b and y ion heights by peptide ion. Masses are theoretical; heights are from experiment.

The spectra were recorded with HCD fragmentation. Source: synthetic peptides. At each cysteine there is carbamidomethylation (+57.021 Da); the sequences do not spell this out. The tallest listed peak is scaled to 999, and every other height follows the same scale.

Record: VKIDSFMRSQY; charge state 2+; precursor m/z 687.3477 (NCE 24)
<peaks>
182.081 / 87 <y1>
228.171 / 539 <b2>
310.140 / 11 <y2>
341.255 / 224 <b3>
397.172 / 22 <y3>
456.282 / 161 <b4>
532.781 / 20 <b9++>
543.314 / 44 <b5>
553.273 / 93 <y4>
573.766 / 14 <y9++>
596.811 / 375 <b10++>
637.814 / 577 <y10++>
684.313 / 140 <y5>
690.382 / 45 <b6>
821.423 / 38 <b7>
831.382 / 136 <y6>
918.414 / 298 <y7>
977.524 / 42 <b8>
1033.441 / 586 <y8>
1064.556 / 39 <b9>
1146.525 / 999 <y9>
1192.614 / 19 <b10>
</peaks>

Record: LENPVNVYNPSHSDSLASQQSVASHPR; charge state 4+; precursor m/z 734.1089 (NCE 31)
<peaks>
175.119 / 228 <y1>
243.134 / 999 <b2>
248.635 / 37 <y4++>
272.172 / 557 <y2>
284.154 / 114 <y5++>
357.177 / 371 <b3>
409.231 / 259 <y3>
441.233 / 53 <y8++>
454.230 / 94 <b4>
496.263 / 504 <y4>
548.778 / 51 <y10++>
553.298 / 49 <b5>
567.300 / 808 <y5>
584.297 / 53 <y11++>
666.368 / 458 <y6>
726.349 / 54 <b13++>
753.400 / 833 <y7>
785.384 / 94 <y15++>
827.379 / 120 <b15++>
853.914 / 84 <y16++>
881.459 / 499 <y8>
945.956 / 202 <y18++>
1009.517 / 106 <y9>
1084.509 / 140 <y20++>
1096.549 / 208 <y10>
1167.587 / 120 <y11>
1191.065 / 81 <y22++>
</peaks>

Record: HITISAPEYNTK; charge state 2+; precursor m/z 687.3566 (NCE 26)
<peaks>
147.113 / 27 <y1>
248.160 / 47 <y2>
251.150 / 848 <b2>
352.198 / 102 <b3>
362.203 / 53 <y3>
465.282 / 59 <b4>
506.759 / 5 <b9++>
525.267 / 68 <y4>
552.314 / 40 <b5>
562.285 / 3 <y10++>
614.304 / 17 <b11++>
618.827 / 4 <y11++>
623.351 / 79 <b6>
654.309 / 5 <y5>
751.362 / 244 <y6>
822.399 / 98 <y7>
849.446 / 46 <b8>
909.431 / 225 <y8>
1012.510 / 24 <b9>
1022.515 / 129 <y9>
1123.563 / 999 <y10>
1126.553 / 23 <b10>
1227.600 / 15 <b11>
1236.647 / 98 <y11>
</peaks>

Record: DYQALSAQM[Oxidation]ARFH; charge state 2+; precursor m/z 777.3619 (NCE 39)
<peaks>
156.077 / 448 <y1>
279.098 / 782 <b2>
303.145 / 183 <y2>
403.192 / 15 <y6++>
407.156 / 999 <b3>
438.711 / 25 <y7++>
459.246 / 145 <y3>
478.193 / 490 <b4>
482.227 / 29 <y8++>
530.283 / 225 <y4>
538.769 / 12 <y9++>
591.277 / 27 <b5>
677.319 / 87 <y5>
678.309 / 26 <b6>
805.377 / 74 <y6>
876.414 / 105 <y7>
877.405 / 27 <b8>
963.447 / 218 <y8>
1076.531 / 88 <y9>
1147.568 / 78 <y10>
1275.626 / 10 <y11>
</peaks>

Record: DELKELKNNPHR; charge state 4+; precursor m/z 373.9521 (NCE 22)
<peaks>
175.119 / 81 <y1>
205.119 / 182 <y3++>
245.077 / 245 <b2>
255.809 / 20 <y6+++>
293.503 / 539 <y7+++>
308.153 / 15 <b5++>
312.178 / 76 <y2>
319.162 / 62 <y5++>
336.518 / 25 <y8+++>
358.161 / 28 <b3>
379.216 / 210 <y9+++>
383.209 / 119 <y6++>
409.231 / 99 <y3>
416.911 / 999 <y10+++>
439.751 / 57 <y7++>
459.925 / 147 <y11+++>
486.256 / 32 <b4>
504.273 / 215 <y8++>
542.785 / 53 <b9++>
568.320 / 68 <y9++>
615.298 / 105 <b5>
637.316 / 27 <y5>
728.383 / 18 <b6>
</peaks>

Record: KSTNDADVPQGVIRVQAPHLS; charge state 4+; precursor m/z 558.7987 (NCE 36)
<peaks>
106.050 / 126 <y1>
110.071 / 367 <H immonium>
159.095 / 135 <b3++>
216.134 / 40 <b2>
219.134 / 177 <y2>
227.126 / 37 <y4++>
273.630 / 61 <b5++>
309.148 / 50 <b6++>
317.182 / 38 <b3>
356.193 / 122 <y3>
366.662 / 74 <b7++>
416.196 / 13 <b8++>
431.225 / 42 <b4>
453.246 / 220 <y4>
454.259 / 57 <y8++>
467.937 / 821 <y13+++>
500.960 / 14 <y14+++>
510.801 / 47 <y9++>
546.252 / 254 <b5>
560.335 / 38 <y10++>
588.846 / 472 <y11++>
617.289 / 111 <b6>
652.341 / 24 <y6>
652.875 / 310 <y12++>
701.402 / 653 <y13++>
732.316 / 999 <b7>
751.410 / 17 <y7>
808.449 / 16 <y15++>
831.384 / 314 <b8>
890.471 / 12 <b17++>
1020.595 / 23 <y9>
1176.685 / 27 <y11>
</peaks>